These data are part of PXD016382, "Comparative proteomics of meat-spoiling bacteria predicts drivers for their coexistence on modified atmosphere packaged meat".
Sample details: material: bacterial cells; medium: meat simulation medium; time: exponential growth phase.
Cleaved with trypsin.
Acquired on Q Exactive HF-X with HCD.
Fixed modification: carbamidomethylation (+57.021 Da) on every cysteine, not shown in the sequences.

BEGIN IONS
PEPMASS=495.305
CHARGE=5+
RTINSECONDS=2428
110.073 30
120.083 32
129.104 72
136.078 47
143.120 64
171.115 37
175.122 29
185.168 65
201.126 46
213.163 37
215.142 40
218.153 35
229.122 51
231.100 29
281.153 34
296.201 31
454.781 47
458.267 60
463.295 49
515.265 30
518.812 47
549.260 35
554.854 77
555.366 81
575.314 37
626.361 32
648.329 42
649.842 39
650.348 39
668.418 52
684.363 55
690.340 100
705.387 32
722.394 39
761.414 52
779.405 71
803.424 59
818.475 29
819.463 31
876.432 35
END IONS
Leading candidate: TRRPVIANQTGGLSGPAIKPVAIR
Reliability: 0.90
Modified residues: none
Formula: C108H190N36O30
Calculated mass: 2471.4449 Da
Share of listed intensity explained: 20%
Backbone bonds with an ion: 7 of 23
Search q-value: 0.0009
Protein: Dihydroorotate dehydrogenase (pyrD, A0A1D2LED0)
Species: Brochothrix thermosphacta
Observed mass: 2471.489 Da
Ion assignments:
175.12  y_1
555.37  y_5
554.85  y_11 2+
668.42  y_14 2+
454.78  b_8 2+
518.81  b_9 2+
626.36  b_12 2+
Probable second peptide in the scan: TKEVPELDDELAK (3+, m/z 496.27): y_2 218.15, b_4 458.27, y_5 575.31, b_6 684.36, y_6 690.34, y_7 803.42